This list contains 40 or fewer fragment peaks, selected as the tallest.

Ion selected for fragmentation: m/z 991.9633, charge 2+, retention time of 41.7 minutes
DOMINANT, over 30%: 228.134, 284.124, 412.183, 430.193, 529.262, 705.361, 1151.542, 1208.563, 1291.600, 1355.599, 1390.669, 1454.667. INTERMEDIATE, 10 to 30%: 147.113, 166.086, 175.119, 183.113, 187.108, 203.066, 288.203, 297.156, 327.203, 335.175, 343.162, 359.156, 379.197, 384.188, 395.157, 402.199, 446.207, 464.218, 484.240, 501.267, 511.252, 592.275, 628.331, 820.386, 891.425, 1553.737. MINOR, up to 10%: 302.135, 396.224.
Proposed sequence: DSVGAVVM[+15.9949]GPYADLQEGMK, probability 99%
PTMs: oxidation on M8
Elemental formula: C84H135N21O30S2
Share of listed intensity explained: 84%
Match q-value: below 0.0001
Protein match: ATP synthase subunit alpha (atpA, B6EHT9)
Location: 69-87
Precursor neutral mass: 1981.912 Da
Labelled peaks: 147.11 is y(1); 187.11 is internal-SV; 203.07 is b(2); 228.13 is internal-VGA; 284.12 is b(3)-H2O; 302.14 is b(3); 327.20 is internal-VGAV; 335.18 is y(3); 359.16 is b(4); 402.20 is a(5); 412.18 is b(5)-H2O; 430.19 is b(5); 446.21 is y(4)-H2O; 464.22 is y(4); 501.27 is a(6); 511.25 is b(6)-H2O; 529.26 is b(6); 592.28 is y(5); 628.33 is b(7); 705.36 is y(6); 820.39 is y(7); 891.43 is y(8); 1151.54 is y(10); 1208.56 is y(11); 1291.60 is y(12)-CH4SO; 1355.60 is y(12); 1390.67 is y(13)-CH4SO; 1454.67 is y(13); 1553.74 is y(14)

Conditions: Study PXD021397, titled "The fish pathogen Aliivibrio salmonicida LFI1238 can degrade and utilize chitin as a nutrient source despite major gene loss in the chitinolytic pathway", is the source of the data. The sample was obtained from Aliivibrio salmonicida LFI1238. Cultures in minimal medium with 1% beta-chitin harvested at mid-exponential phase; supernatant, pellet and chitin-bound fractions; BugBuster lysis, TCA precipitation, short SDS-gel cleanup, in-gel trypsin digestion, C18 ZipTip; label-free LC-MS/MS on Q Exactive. The peptides result from digestion with trypsin. Instrument: Q Exactive, HCD.